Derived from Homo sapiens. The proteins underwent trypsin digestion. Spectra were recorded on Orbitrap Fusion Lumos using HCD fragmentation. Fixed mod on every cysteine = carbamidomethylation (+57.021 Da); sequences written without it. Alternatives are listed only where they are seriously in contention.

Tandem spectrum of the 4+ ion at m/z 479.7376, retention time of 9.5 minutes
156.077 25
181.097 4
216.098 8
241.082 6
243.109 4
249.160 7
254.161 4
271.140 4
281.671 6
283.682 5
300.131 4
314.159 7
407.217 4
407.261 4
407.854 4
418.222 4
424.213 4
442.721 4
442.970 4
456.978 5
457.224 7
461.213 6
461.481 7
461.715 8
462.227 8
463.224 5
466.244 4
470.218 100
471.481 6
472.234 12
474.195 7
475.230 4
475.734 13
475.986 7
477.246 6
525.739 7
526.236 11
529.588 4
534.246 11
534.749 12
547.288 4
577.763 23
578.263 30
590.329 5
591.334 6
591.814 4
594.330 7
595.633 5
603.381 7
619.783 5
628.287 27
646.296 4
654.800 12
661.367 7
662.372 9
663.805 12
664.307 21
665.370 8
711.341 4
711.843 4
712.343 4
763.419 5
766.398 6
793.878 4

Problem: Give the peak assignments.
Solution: 156.077 -> y1 | 243.109 -> y2 | 300.131 -> y3 | 474.195 -> y5 | 470.218 -> y9^2 | 534.246 -> y10^2 | 577.763 -> y11^2 | 628.287 -> y12^2 | 663.805 -> y13^2 | 477.246 -> b3 | 590.329 -> b4 | 661.367 -> b5 | 461.213 -> y9-H2O^2 | 525.739 -> y10-NH3^2 | 654.800 -> y13-H2O^2 | 711.341 -> y14-H2O^2 | 475.230 -> precursor-H2O^4 | 216.098 -> int SQ | 254.161 -> int PR | 466.244 -> int PRPD | 534.749 -> y10^2 iso1 | 578.263 -> y11^2 iso1 | 711.843 -> y14-H2O^2 iso1 | 712.343 -> y14-H2O^2 iso2

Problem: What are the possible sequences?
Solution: AK[+114.0429]YLATSQPRPDSSGSH
Assignment confidence: 99%
Other contenders: none

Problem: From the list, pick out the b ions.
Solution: b3, b4 and b5.